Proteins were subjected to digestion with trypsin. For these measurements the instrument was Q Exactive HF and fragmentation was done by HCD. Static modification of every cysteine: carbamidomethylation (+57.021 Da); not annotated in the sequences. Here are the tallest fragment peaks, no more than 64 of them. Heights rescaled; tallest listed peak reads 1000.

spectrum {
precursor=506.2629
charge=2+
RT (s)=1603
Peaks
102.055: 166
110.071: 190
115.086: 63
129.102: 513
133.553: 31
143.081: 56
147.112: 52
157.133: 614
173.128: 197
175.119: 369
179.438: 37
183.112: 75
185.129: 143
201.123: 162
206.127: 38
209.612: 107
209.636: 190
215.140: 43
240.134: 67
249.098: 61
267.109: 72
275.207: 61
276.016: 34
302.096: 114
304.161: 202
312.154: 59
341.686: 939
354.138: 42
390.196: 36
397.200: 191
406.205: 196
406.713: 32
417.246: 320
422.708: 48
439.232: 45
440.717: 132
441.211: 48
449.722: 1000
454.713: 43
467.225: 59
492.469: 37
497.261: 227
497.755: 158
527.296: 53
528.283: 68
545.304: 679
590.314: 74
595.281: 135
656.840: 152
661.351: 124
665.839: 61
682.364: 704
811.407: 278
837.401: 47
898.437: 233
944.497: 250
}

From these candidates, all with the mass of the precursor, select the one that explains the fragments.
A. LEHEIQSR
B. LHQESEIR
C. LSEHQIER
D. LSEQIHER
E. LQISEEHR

C; LSEHQIER. In terms of matched b and y ions, the counts are 4 for A, 6 for B, 14 for C, 10 for D and 4 for E.

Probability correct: 99%
Matched peaks:
mz,ion
175.119,y1 +R
304.161,y2 +E
417.246,y3 +I
545.304,y4 +Q
682.364,y5 +H
341.686,y5++
811.407,y6 +E
406.205,y6++
898.437,y7 +S
449.722,y7++
201.123,b2 +LS
467.225,b4 +EH
595.281,b5 +Q
837.401,b7 +IE
527.296,y4-H2O
528.283,y4-NH3
397.200,y6-H2O++
440.717,y7-H2O++
441.211,y7-NH3++
183.112,b2-H2O
312.154,b3-H2O
173.128,a2
439.232,a4
497.261,precursor-H2O++
497.755,precursor-NH3++
249.098,int. EH-H2O
267.109,int. EH
354.138,int. SEH
102.055,Imm-E
110.071,Imm-H